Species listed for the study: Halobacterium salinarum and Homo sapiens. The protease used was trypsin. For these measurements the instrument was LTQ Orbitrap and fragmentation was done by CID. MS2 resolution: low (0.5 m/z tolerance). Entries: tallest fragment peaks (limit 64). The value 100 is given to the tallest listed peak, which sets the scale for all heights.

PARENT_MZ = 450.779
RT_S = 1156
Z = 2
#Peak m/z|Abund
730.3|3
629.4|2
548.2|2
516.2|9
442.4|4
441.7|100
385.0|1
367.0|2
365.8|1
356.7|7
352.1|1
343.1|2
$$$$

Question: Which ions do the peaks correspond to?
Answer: y5 = 516.2 | y7 +TI = 730.3 | y7-H2O++ = 356.7 | b4-H2O = 367.0 | p-H2O++ = 441.7

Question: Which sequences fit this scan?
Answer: LGTIGVNVK [99%]